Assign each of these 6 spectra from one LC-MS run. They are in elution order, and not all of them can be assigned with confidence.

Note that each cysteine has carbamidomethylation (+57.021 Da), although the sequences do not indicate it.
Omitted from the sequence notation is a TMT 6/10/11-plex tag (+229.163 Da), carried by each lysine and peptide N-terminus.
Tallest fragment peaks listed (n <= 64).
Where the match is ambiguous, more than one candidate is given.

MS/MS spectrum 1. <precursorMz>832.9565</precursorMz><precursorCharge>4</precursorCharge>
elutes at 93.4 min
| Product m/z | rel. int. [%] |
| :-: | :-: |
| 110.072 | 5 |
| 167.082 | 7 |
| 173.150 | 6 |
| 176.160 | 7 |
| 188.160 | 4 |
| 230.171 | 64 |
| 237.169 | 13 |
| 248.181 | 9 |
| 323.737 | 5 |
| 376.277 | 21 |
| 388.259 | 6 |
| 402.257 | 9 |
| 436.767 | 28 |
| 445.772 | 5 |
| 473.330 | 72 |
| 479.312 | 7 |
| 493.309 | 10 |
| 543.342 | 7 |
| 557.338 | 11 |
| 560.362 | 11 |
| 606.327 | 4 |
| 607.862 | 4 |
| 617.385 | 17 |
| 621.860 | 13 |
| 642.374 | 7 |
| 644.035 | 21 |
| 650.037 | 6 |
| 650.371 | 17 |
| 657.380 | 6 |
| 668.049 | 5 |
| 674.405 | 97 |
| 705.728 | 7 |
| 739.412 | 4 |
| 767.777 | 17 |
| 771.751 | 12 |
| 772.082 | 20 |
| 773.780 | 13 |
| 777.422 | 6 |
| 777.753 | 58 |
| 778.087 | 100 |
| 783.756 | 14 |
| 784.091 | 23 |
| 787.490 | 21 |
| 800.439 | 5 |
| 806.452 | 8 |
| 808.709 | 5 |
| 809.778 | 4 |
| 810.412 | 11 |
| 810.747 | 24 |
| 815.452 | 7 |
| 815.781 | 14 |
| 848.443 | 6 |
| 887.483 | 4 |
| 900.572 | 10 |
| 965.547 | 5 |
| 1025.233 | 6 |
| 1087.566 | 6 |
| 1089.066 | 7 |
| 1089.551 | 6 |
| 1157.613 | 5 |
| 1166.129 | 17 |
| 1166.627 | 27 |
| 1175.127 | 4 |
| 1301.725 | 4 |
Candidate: SKES(ph)LQEAGKSDANTDLIGGSPK (good); alternatively S(ph)KESLQEAGKSDANTDLIGGSPK (speculative)
Assigned peaks for the leading candidate: 674.405 (y5), 473.330 (y2), 230.171 (intact tag), 436.767 (b4-H3PO4(2+)), 1166.627 (b16-H3PO4(2+)+i), 810.747 (b16(3+)+i), 376.277 (y1), 787.490 (y6), 1166.129 (b16-H3PO4(2+)), 617.385 (y4), 621.860 (b7-H3PO4(2+)), 237.169 (y2(2+)), 810.412 (b16(3+)), 557.338 (b6-H3PO4(2+)), 560.362 (y3), 493.309 (b5-H3PO4(2+)), 900.572 (y7), 402.257 (b3(2+)), 657.380 (y5-NH3), 965.547 (b12-H3PO4(2+)), 606.327 (b6(2+)), 1301.725 (y11)

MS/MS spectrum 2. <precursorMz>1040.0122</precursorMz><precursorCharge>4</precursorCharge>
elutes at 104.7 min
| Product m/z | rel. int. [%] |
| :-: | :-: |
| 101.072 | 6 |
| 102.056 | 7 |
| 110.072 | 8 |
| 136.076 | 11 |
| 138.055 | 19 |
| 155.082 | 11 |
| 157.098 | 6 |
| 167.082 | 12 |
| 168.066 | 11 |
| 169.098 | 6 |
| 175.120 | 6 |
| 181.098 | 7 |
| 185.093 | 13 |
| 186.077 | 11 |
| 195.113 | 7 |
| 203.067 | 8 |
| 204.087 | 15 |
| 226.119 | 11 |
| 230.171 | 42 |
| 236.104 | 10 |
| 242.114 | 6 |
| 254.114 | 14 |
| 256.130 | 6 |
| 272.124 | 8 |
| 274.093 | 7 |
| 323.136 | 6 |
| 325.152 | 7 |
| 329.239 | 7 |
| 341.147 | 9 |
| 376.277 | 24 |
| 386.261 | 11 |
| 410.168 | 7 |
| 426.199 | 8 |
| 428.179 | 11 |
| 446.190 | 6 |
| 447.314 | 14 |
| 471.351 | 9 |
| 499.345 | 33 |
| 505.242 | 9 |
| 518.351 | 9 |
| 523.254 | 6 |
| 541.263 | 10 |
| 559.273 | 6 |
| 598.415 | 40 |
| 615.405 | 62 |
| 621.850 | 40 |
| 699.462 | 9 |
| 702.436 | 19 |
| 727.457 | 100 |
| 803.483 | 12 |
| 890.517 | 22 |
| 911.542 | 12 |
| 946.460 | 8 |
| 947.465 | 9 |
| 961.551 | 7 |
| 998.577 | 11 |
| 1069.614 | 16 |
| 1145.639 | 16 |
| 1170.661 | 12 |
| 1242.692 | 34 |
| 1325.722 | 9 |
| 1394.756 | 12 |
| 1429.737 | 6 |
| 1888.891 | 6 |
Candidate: VGIVEPSSATSGDSDDAAPSSSSILSST(ph)PPSASTSPAAK (speculative); alternatively VGIVEPSSATSGDSDDAAPS(ph)SSSILSSTPPSASTSPAAK (speculative); alternatively VGIVEPSSATSGDSDDAAPSS(ph)SSILSSTPPSASTSPAAK (speculative); alternatively VGIVEPSSATSGDSDDAAPSSSS(ph)ILSSTPPSASTSPAAK (speculative)
Assigned peaks for the leading candidate: 727.457 (b5), 615.405 (y4), 230.171 (intact tag), 598.415 (b4), 621.850 (y11(2+)), 1242.692 (y11), 499.345 (b3), 376.277 (y1), 890.517 (y7), 702.436 (y5), 1145.639 (y10), 1069.614 (b9), 447.314 (y2), 254.114 (PSS-H2O internal), 185.093 (PS internal), 803.483 (y6), 167.082 (PS-H2O internal), 1170.661 (b10), 911.542 (b7), 386.261 (b2), 998.577 (b8), 541.263 (PPSAST internal), 699.462 (a5), 1325.722 (y12-H3PO4), 471.351 (a3), 518.351 (y3), 203.067 (DS internal), 272.124 (PSS internal), 329.239 (b1), 195.113 (PP internal), 102.056 (immonium E), 961.551 (y8), 169.098 (AP internal), 1429.737 (b13), 446.190 (PSSSS internal), 157.098 (PS-CO internal), 256.130 (APS internal), 1888.891 (b18), 559.273 (PSSSSI internal)

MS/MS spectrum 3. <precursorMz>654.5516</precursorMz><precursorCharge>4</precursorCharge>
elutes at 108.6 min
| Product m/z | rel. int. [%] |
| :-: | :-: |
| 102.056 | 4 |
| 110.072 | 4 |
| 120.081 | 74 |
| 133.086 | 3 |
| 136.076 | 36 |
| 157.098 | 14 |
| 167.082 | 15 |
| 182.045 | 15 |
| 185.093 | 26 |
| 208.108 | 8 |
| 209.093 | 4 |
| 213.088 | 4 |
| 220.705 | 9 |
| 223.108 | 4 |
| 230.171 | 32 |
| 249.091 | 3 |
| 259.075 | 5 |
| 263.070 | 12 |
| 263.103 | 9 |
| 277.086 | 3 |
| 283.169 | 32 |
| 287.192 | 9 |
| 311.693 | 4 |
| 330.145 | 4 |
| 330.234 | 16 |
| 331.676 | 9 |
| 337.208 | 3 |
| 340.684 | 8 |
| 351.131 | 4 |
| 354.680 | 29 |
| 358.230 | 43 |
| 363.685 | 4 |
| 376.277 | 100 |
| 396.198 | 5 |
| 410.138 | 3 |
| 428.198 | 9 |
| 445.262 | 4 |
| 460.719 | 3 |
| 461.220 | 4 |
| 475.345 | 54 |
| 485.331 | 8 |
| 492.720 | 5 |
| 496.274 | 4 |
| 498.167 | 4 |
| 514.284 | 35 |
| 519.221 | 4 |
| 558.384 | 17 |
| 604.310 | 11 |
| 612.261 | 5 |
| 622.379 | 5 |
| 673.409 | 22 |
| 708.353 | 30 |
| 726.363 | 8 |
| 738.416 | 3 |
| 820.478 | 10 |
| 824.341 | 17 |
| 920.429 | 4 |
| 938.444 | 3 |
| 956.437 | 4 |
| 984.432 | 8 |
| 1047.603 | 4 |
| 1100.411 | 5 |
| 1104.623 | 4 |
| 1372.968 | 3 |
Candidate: GASS(ph)PDM(ox)EPSYGGGLFDM(ox)VK (good)
Assigned peaks: 376.277 (y1), 120.081 (immonium F), 475.345 (y2), 358.230 (b2), 136.076 (immonium Y), 514.284 (b4-H3PO4), 230.171 (intact tag), 185.093 (PS internal), 673.409 (y4-CH4SO), 558.384 (y3-CH4SO), 824.341 (b6), 330.234 (a2), 167.082 (PS-H2O internal), 157.098 (PS-CO internal), 263.070 (DM(ox) internal), 820.478 (y5-CH4SO), 287.192 (b1), 263.103 (FD internal), 726.363 (b6-H3PO4), 1100.411 (b8), 612.261 (b4), 259.075 (M(ox)E-H2O internal), 622.379 (y3), 311.693 (y3(2+)), 1047.603 (y8-CH4SO), 213.088 (PD internal), 102.056 (immonium E), 1104.623 (y9-CH4SO), 445.262 (b3), 519.221 (PSYGGG internal), 410.138 (FDM(ox) internal), 277.086 (M(ox)E internal), 249.091 (M(ox)E-CO internal)

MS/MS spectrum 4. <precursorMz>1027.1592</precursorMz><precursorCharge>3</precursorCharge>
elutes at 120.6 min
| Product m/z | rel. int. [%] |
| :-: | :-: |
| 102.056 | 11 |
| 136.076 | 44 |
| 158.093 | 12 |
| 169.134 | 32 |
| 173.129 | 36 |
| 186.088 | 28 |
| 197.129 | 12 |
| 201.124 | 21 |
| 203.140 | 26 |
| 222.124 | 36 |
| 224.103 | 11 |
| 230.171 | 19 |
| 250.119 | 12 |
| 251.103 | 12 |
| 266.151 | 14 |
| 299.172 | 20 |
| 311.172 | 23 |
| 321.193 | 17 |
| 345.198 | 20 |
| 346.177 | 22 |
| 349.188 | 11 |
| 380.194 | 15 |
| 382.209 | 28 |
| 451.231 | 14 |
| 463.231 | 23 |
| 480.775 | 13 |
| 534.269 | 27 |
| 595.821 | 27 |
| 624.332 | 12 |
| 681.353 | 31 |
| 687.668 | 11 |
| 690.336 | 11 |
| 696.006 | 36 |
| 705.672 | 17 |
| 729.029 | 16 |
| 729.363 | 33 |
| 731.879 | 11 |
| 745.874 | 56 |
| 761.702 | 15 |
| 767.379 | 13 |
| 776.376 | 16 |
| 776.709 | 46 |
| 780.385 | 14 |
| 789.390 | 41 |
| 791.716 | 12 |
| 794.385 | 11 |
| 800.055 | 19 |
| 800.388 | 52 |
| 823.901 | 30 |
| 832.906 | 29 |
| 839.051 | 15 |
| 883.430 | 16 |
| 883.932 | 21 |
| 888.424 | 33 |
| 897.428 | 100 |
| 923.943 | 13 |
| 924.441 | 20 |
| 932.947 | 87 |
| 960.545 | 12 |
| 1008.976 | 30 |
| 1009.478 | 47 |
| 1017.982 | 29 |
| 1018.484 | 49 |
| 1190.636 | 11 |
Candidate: DKEETEGNESSEATS(ph)PVNAIYSLA (tentative); alternatively DKEETEGNESSEAT(ph)SPVNAIYSLA (speculative); alternatively DKEETEGNESSEATSPVNAIY(ph)SLA (speculative); alternatively DKEETEGNES(ph)SEATSPVNAIYSLA (speculative)
Assigned peaks for the leading candidate: 897.428 (b12(2+)), 932.947 (b13(2+)), 745.874 (b9(2+)), 1018.484 (b15-H3PO4(2+)+i), 136.076 (immonium Y), 789.390 (b10(2+)), 173.129 (SL-CO internal), 888.424 (b12-H2O(2+)), 169.134 (PV-CO internal), 681.353 (b8(2+)), 823.901 (b11-H2O(2+)), 832.906 (b11(2+)), 1017.982 (b15-H3PO4(2+)), 382.209 (PVNA internal), 186.088 (NA internal), 595.821 (b6(2+)), 203.140 (y2), 311.172 (PVN internal), 201.124 (SL internal), 299.172 (NAI internal), 924.441 (b13-NH3(2+)), 345.198 (b1), 230.171 (intact tag), 780.385 (b10-H2O(2+)), 923.943 (b13-H2O(2+)), 480.775 (b4(2+)), 251.103 (YS internal), 158.093 (NA-CO internal), 197.129 (PV internal), 960.545 (b4), 624.332 (b7(2+)), 102.056 (immonium E), 1190.636 (b6)

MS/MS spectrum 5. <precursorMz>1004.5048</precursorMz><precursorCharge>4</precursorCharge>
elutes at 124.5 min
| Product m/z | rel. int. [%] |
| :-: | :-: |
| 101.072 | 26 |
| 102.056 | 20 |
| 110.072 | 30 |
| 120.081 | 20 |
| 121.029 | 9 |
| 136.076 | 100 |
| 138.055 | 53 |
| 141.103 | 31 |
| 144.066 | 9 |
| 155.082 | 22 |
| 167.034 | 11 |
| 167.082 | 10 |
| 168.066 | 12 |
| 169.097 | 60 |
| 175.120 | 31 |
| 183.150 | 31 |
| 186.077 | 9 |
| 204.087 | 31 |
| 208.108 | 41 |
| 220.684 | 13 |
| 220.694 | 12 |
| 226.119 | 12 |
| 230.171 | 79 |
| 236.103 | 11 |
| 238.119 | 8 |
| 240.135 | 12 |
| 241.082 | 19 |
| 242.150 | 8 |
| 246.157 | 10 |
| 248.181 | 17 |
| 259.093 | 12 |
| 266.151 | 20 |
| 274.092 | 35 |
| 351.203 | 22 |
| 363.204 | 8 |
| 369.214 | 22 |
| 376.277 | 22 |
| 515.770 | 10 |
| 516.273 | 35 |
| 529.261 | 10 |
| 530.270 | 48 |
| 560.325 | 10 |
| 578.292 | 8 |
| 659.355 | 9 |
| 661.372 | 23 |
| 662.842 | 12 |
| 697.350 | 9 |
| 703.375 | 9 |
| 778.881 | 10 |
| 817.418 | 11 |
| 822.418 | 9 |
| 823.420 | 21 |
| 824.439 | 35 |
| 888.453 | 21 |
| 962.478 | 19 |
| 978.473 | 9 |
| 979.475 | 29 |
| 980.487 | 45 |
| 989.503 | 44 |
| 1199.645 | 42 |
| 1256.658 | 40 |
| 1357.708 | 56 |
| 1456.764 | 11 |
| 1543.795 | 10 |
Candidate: TTAGTYSS(ph)PPPASYSTLQAPALSVTGPITANSEQIAR (tentative); alternatively TTAGTYS(ph)SPPPASYSTLQAPALSVTGPITANSEQIAR (speculative); alternatively TTAGTYSSPPPASY(ph)STLQAPALSVTGPITANSEQIAR (speculative)
Assigned peaks for the leading candidate: 136.076 (immonium Y), 230.171 (intact tag), 1357.708 (y13), 980.487 (b8-H3PO4), 989.503 (y9), 1199.645 (y11), 1256.658 (y12), 824.439 (b6), 175.120 (y1), 101.072 (immonium Q), 661.372 (b5), 369.214 (PALS internal), 888.453 (y8), 102.056 (immonium E), 266.151 (PPA internal), 240.135 (APA internal), 817.418 (y7), 246.157 (y2), 560.325 (b4), 703.375 (y6), 363.204 (PPPA internal)

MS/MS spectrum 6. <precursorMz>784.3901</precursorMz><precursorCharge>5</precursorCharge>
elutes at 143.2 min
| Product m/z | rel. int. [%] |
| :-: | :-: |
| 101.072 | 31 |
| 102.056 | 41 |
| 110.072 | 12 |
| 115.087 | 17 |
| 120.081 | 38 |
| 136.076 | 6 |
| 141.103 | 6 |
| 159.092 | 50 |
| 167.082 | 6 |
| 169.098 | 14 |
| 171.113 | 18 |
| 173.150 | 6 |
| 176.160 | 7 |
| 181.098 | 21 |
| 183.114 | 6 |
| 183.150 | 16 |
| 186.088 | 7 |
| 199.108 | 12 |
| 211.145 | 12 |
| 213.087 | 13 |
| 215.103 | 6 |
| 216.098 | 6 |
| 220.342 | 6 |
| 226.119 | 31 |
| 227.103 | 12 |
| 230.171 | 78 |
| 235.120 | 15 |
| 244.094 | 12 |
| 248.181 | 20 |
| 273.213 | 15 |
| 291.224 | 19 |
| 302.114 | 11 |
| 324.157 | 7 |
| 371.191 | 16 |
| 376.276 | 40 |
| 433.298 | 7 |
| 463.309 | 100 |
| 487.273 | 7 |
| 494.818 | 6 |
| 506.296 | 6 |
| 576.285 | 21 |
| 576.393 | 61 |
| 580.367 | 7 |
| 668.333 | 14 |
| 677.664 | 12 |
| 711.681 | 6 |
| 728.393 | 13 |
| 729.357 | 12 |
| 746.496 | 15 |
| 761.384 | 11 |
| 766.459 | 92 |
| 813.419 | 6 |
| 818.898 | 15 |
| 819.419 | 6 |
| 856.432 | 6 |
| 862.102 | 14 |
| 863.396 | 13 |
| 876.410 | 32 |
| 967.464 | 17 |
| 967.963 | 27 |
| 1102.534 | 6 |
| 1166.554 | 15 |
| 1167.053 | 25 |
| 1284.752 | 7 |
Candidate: SSGDGTEWDKDDLS(ph)PTAEVWDVDQGLISK (good)
Assigned peaks: 463.309 (y2), 230.171 (intact tag), 576.393 (y3), 159.092 (immonium W), 102.056 (immonium E), 376.276 (y1), 876.410 (b12(2+)), 101.072 (immonium Q), 967.963 (b14-H3PO4(2+)+i), 1167.053 (b18-H3PO4(2+)+i), 576.285 (b4), 967.464 (b14-H3PO4(2+)), 746.496 (y5), 818.898 (b11(2+)), 1166.554 (b18-H3PO4(2+)), 863.396 (b7), 761.384 (b10(2+))

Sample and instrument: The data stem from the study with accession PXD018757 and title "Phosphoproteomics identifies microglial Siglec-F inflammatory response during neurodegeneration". Sample origin: Mus musculus. Phosphoproteomics of mouse models of neurodegeneration (CK-p25, 5XFAD, Tau P301S) in hippocampus and cortex, compared with wild-type or control mice. TMT-multiplexed peptides were enriched for phosphotyrosine, MAPK/CDK substrate motifs or global phosphopeptides. Urea lysis, trypsin digestion, TMT 6/10-plex labelling, pTyr IP plus IMAC, pSer/pThr motif IP, high-pH fractionation, Fe-NTA; nanoLC-MS/MS on Q Exactive Plus/HF-X Orbitrap, HCD. The sample: method: TMT labelled, phosphopeptide enrichment, LC-MS/MS. Digestion: trypsin. The experiment used HCD for fragmentation.